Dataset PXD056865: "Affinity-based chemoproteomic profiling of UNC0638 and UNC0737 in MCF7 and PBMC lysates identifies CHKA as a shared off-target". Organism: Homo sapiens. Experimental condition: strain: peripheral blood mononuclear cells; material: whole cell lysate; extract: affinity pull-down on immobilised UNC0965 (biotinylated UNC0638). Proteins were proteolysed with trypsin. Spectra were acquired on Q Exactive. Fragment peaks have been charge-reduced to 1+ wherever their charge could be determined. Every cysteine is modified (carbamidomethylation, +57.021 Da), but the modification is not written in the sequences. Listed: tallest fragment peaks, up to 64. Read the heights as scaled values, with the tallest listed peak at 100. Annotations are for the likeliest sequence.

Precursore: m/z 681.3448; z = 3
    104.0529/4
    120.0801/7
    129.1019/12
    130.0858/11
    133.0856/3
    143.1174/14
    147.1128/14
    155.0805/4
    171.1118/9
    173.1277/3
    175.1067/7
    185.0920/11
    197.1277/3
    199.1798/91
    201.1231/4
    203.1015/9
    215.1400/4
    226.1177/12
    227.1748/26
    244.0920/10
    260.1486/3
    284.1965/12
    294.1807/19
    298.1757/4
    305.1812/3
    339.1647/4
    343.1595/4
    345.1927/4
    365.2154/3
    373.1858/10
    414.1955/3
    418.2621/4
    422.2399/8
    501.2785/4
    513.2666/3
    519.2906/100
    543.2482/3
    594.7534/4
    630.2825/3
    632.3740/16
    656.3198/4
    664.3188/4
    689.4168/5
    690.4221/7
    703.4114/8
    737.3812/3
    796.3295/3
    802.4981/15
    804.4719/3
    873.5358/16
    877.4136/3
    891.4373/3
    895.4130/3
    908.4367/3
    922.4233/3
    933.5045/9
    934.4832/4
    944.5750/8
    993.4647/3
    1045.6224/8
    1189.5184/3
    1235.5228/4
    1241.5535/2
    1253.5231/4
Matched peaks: 147.1128 y_1 | 294.1807 y_2 | 365.2154 y_3 | 422.2399 y_4 | 519.2906 y_5 | 260.1486 y_5 2+ | 632.3740 y_6 | 703.4114 y_7 | 804.4719 y_8 | 933.5045 y_9 | 908.4367 y_18 2+ | 227.1748 b_2 | 284.1965 b_3 | 664.3188 b_6 | 891.4373 b_9 | 129.1019 y_1-H2O | 130.0858 y_1-NH3 | 199.1798 a_2 | 143.1174 internal IG-CO | 155.0805 internal PG | 171.1118 internal IG | 226.1177 internal PGA | 373.1858 internal PGAF | 104.0529 immonium M | 120.0801 immonium F
Match: IIGLDQVAGMSETALPGAFK and an aluminium ion in place of three protons (+23.958 Da), position not fixed by the fragments (confidence 0.90)
Protein match: Myosin-9 (MYH9, P35579); Residues: 618-637; Organism: Homo sapiens; Precursor neutral mass: 2041.013 Da